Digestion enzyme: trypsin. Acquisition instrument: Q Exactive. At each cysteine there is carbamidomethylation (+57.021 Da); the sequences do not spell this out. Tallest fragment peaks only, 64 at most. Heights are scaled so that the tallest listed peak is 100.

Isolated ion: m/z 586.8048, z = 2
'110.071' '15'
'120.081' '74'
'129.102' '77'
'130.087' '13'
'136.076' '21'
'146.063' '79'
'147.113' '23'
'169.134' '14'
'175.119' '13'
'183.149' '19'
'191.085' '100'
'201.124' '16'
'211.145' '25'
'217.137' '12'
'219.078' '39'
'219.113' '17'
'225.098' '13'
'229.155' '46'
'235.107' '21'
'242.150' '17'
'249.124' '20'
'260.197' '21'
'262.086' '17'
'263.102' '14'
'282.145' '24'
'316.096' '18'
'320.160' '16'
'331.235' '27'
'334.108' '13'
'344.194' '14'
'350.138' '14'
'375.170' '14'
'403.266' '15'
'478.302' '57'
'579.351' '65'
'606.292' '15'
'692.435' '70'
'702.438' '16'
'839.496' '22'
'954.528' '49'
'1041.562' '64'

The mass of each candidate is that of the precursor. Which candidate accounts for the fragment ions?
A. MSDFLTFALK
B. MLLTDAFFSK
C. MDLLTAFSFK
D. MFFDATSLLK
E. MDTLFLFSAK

Option: A; peptide: MSDFLTFALK.

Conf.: very strong, 99%
Explained peaks:
147.113 → y1
260.197 → y2
331.235 → y3
478.302 → y4
579.351 → y5
692.435 → y6
839.496 → y7
954.528 → y8
1041.562 → y9
219.078 → b2
334.108 → b3
129.102 → y1-H2O
130.087 → y1-NH3
316.096 → b3-H2O
191.085 → a2
219.113 → internal FA
235.107 → internal DF-CO
249.124 → internal TF
263.102 → internal DF
320.160 → internal TFA
120.081 → imm F